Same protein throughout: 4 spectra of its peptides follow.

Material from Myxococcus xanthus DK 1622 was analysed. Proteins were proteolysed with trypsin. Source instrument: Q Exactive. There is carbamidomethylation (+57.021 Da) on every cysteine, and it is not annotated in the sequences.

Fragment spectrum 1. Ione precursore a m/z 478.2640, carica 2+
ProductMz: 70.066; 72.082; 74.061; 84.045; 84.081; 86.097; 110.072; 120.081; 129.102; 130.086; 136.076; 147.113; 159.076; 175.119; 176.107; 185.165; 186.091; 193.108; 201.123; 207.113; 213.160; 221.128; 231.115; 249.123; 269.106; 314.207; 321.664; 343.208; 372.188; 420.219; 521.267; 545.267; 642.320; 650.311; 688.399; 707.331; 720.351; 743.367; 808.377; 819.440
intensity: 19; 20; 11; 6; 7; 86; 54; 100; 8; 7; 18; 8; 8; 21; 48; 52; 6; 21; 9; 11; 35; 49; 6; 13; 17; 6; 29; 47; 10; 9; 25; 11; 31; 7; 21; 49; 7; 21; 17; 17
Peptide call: LVTPSDPAR
Conf.: almost certain, 99%
Peak annotations:
- 70.07: imm P
- 72.08: imm V
- 74.06: imm T
- 86.10: imm L/I
- 175.12: y1
- 185.17: a2
- 201.12: internal-VT
- 213.16: b2
- 314.21: b3
- 321.66: y6++
- 343.21: y3
- 372.19: y7++
- 545.27: y5
- 642.32: y6
- 743.37: y7

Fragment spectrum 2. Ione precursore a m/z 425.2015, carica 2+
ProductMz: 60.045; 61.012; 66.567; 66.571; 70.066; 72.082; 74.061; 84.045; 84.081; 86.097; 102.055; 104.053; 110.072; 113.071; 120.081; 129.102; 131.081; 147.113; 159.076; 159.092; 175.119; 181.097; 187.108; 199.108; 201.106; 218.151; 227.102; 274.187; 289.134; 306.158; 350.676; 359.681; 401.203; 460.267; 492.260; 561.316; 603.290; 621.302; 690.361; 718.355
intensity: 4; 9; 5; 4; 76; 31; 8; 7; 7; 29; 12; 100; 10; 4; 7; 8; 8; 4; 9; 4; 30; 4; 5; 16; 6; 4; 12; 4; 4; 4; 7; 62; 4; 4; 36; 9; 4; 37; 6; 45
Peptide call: MPESVMR
Conf.: almost certain, 99%
Peak annotations:
- 60.05: imm S
- 70.07: imm P
- 72.08: imm V
- 84.05: imm E-H2O
- 102.06: imm E
- 104.05: imm M
- 175.12: y1
- 187.11: internal-SV
- 199.11: internal-PE-CO
- 201.11: a2
- 227.10: internal-PE
- 289.13: y2-NH3
- 306.16: y2
- 350.68: y6-H2O++
- 359.68: y6++
- 492.26: y4
- 603.29: y5-H2O
- 621.30: y5
- 718.36: y6

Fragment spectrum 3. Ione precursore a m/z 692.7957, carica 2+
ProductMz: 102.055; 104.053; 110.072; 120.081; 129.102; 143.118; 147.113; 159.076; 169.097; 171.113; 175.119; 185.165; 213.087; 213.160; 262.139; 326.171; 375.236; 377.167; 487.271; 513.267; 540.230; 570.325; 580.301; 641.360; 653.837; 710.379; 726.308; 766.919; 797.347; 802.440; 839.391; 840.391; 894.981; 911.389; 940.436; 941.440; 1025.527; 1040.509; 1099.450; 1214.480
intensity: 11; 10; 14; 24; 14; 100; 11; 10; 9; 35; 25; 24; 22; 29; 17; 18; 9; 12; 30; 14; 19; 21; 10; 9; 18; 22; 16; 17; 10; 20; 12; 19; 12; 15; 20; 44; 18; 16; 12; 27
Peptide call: AVDGMNAWYDDK
Conf.: almost certain, 99%
Peak annotations:
- 104.05: imm M
- 129.10: y1-H2O
- 143.12: a2
- 147.11: y1
- 171.11: b2
- 262.14: y2
- 377.17: y3
- 540.23: y4
- 726.31: y5
- 797.35: y6
- 911.39: y7
- 1099.45: y9
- 1214.48: y10

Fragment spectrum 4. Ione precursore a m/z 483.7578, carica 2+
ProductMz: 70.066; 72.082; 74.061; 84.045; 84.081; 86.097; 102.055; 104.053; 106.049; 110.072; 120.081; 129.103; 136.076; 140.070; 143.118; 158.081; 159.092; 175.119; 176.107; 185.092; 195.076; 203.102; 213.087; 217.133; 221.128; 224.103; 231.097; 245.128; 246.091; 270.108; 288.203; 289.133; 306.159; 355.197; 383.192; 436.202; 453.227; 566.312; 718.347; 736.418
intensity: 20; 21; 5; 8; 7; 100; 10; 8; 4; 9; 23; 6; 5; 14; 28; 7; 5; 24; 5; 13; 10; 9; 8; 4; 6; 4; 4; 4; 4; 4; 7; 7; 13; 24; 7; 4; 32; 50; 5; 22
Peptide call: ETGILFMR
Conf.: almost certain, 99%
Peak annotations:
- 74.06: imm T
- 84.05: imm E-H2O
- 86.10: imm L/I
- 102.06: a1
- 104.05: imm M
- 120.08: imm F
- 175.12: y1
- 203.10: a2
- 213.09: b2-H2O
- 231.10: b2
- 270.11: b3-H2O
- 289.13: y2-NH3
- 306.16: y2
- 383.19: b4-H2O
- 436.20: y3-NH3
- 453.23: y3
- 566.31: y4
- 736.42: y6

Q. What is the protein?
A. Aminotransferase, class V (MXAN_5155, Q1D215).

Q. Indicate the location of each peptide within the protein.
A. MPESVMR (244-250), ETGILFMR (301-308), LVTPSDPAR (394-402), AVDGMNAWYDDK (457-468).

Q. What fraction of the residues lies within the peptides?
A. Covered residues: 36/470 (8%).